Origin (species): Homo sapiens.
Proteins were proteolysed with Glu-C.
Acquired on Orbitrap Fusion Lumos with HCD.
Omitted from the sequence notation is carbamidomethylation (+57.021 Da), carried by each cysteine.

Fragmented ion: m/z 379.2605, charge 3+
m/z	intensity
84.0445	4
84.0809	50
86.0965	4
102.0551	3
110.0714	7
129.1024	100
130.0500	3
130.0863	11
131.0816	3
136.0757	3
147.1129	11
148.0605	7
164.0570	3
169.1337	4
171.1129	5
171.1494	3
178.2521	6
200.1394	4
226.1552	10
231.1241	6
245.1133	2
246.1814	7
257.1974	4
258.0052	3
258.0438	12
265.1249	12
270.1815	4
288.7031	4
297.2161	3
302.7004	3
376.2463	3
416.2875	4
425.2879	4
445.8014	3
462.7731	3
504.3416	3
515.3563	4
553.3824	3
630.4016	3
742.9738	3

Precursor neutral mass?
Result 1134.760 Da; calc: (m/z − 1.00728) × 3.

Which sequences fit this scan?
1. KKKHVVAVVK, 99%

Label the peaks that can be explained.
84.08 imm(K-NH3)
110.07 imm(H)
129.10 b_2^2
130.09 y_1-NH3
147.11 y_1
171.11 internal VA
246.18 y_2
257.20 b_2
270.18 internal VVA
302.70 b_5-NH3^2
376.25 y_7^2
416.29 y_4
445.80 b_8^2
504.34 y_9^2
515.36 y_5

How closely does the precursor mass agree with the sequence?
The expected m/z is 379.2606, making the error -0.4 ppm.

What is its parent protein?
DDB1- and CUL4-associated factor 13 (DCAF13, Q9NV06), residues 436 to 445.